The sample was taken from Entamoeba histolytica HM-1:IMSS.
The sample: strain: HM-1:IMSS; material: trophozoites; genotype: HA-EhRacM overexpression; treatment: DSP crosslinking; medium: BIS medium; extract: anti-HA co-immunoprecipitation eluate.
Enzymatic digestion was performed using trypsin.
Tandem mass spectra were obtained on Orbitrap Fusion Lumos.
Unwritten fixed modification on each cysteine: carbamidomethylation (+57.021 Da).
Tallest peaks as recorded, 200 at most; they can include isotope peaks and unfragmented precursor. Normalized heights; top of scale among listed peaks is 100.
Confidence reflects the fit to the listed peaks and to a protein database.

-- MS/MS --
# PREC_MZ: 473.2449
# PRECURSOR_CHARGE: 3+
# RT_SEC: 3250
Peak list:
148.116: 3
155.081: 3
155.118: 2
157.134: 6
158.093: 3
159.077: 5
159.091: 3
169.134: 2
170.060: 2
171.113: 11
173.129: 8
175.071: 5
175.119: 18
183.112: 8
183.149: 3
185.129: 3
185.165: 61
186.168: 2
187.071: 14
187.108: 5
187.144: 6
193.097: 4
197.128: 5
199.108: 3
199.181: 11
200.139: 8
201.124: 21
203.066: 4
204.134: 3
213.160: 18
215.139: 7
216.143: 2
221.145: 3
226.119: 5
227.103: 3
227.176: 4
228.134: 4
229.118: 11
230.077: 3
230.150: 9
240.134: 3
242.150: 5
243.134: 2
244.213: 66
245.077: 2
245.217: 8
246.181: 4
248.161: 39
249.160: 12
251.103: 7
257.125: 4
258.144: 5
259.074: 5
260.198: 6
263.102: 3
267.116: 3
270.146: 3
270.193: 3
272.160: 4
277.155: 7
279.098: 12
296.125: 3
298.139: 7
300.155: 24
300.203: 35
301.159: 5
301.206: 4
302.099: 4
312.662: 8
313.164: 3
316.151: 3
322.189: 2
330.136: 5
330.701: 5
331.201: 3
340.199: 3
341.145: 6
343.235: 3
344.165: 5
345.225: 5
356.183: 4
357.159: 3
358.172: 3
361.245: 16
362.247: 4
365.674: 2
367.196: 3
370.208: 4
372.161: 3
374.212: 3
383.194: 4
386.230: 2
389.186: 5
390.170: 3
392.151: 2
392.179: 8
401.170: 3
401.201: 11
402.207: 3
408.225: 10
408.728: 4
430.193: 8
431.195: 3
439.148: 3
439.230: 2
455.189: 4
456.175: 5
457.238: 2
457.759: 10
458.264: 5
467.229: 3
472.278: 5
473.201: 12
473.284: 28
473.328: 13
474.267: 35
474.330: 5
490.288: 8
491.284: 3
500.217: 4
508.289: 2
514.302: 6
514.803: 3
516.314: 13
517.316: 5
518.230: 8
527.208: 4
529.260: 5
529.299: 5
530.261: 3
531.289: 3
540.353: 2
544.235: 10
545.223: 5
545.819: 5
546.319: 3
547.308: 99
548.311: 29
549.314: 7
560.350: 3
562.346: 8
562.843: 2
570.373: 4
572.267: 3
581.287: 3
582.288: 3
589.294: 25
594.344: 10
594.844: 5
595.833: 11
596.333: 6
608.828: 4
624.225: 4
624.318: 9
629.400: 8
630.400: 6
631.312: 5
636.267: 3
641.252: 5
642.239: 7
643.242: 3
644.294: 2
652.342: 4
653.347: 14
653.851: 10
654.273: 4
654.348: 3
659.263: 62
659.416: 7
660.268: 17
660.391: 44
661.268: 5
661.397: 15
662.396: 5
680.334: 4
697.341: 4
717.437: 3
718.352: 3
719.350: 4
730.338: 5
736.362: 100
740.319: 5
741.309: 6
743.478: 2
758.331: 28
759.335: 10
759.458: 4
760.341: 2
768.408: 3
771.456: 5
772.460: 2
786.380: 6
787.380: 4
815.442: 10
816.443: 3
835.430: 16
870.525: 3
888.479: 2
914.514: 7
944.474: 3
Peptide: NDKDADVLGELTK [99%]
Calculated monoisotopic mass: 1416.7096 Da
Mass error: +2.3 ppm
Intensity explained: 33%
Backbone bonds with an ion: 10 of 12
Source protein: HEAT repeat domain containing protein (EHI_124870, C4M981)
Position in protein: 527-539
Taxon: Entamoeba histolytica
Residues whose order the peaks leave open: D4-A5, T12-K13
Peak assignments: 248.161 y2 | 361.245 y3 | 490.288 y4 | 547.308 y5 | 660.391 y6 | 330.701 y6²⁺ | 759.458 y7 | 652.342 y12²⁺ | 230.077 b2 | 358.172 b3 | 544.235 b5 | 659.263 b6 | 330.136 b6²⁺ | 758.331 b7 | 230.150 y2-H2O | 343.235 y3-H2O | 472.278 y4-H2O | 529.299 y5-H2O | 322.189 y6-NH3²⁺ | 341.145 b3-NH3 | 455.189 b4-H2O | 456.175 b4-NH3 | 527.208 b5-NH3 | 641.252 b6-H2O | 642.239 b6-NH3 | 740.319 b7-H2O | 741.309 b7-NH3 | 730.338 a7 | 300.155 int(LGE) | 302.099 int(DAD) | 401.170 int(DADV) | 401.201 int(GELT) | 430.193 int(DKDA) | 301.159 int(LGE)+i | 331.201 y6²⁺+i | 362.247 y3+i | 402.207 int(GELT)+i | 431.195 int(DKDA)+i | 548.311 y5+i | 549.314 y5+2i | 643.242 b6-NH3+i | 660.268 b6+i | 661.268 b6+2i | 661.397 y6+i | 662.396 y6+2i | 759.335 b7+i | 760.341 b7+2i